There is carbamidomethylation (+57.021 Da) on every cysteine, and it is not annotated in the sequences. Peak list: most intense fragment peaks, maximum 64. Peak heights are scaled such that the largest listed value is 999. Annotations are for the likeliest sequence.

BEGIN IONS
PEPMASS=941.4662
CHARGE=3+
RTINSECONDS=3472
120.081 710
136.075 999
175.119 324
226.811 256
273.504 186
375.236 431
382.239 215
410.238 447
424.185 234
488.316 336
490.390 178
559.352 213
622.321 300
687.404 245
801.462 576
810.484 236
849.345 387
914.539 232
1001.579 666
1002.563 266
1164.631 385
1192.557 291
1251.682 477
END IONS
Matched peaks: 175.119 y1, 375.236 y3, 488.316 y4, 559.352 y5, 687.404 y6, 801.462 y7, 914.539 y8, 1001.579 y9, 1164.631 y10, 1251.682 y11, 410.238 b5, 622.321 b7, 1192.557 b12, 120.081 imm. F, 136.075 imm. Y
Assignment: AAGPLPDPPNDFYDTSYSLNQALSIR, 99%
Mods: none
Mass error: +7.4 ppm
Share of listed intensity explained: 77%
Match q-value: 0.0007
Species: Olea europaea

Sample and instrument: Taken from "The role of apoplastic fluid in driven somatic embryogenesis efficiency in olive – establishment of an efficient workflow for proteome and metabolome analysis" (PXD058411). Sample species: Olea europaea subsp. europaea. Conditioned medium centrifuged, filtered (0.45/0.22 µm), lyophilized, TCA/acetone precipitated (or loaded directly), S-Trap trypsin digestion, C18 StageTip cleanup; nanoLC on 50 cm C18, 90 min gradient, Orbitrap Exploris 240 positive DDA top20 HCD. Sample details: strain: cultivar Galega vulgar, embryogenic line; material: conditioned culture medium (secretome). Digestion of the proteins employed trypsin. Data acquired on Orbitrap Exploris 240.